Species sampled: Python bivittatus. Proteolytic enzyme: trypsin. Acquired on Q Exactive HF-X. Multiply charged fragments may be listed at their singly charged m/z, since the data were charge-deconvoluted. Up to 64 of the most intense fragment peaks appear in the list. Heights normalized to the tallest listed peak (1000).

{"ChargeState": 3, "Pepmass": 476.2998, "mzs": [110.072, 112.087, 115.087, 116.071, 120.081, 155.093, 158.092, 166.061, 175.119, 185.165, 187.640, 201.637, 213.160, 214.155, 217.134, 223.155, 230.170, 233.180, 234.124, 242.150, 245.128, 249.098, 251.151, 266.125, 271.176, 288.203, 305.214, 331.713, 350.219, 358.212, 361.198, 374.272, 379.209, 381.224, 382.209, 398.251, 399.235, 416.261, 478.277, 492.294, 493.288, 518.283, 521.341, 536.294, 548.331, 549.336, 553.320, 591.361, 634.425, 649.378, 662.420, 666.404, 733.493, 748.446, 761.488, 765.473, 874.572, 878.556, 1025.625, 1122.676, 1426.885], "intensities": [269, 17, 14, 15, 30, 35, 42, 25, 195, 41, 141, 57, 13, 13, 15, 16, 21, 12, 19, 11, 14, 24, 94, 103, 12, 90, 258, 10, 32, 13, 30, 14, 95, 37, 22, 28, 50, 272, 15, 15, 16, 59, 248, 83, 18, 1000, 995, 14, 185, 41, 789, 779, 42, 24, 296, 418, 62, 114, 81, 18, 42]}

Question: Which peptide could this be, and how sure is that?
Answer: (+304.21)-PFLVLHQLR [high, 99%]

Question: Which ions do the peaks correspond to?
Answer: 175.119 (y1), 288.203 (y2), 416.261 (y3), 553.320 (y4), 666.404 (y5), 765.473 (y6), 878.556 (y7), 1025.625 (y8), 549.336 (b2), 662.420 (b3), 761.488 (b4), 874.572 (b5), 158.092 (y1-NH3), 271.176 (y2-NH3), 398.251 (y3-H2O), 399.235 (y3-NH3), 536.294 (y4-NH3), 649.378 (y5-NH3), 748.446 (y6-NH3), 374.272 (a1), 521.341 (a2), 634.425 (a3), 733.493 (a4), 1426.885 (parent), 185.165 (internal-LV-CO), 213.160 (internal-LV), 214.155 (internal-QL-CO), 223.155 (internal-LH-CO), 242.150 (internal-QL), 251.151 (internal-LH), 266.125 (internal-HQ), 350.219 (internal-VLH), 379.209 (internal-LHQ), 478.277 (internal-VLHQ), 492.294 (internal-LHQL), 110.072 (immonium H), 112.087 (immonium R-NH3), 120.081 (immonium F), 305.214 (tag ion)

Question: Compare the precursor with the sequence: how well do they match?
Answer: Calculation gives m/z 476.3000, hence an error of -0.4 ppm.

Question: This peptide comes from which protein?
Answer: Myosin heavy chain, cardiac muscle isoform isoform X3 (LOC103050634, A0A9F2QWV4), residues 776 to 784; it is shared, with other genes numbering 1.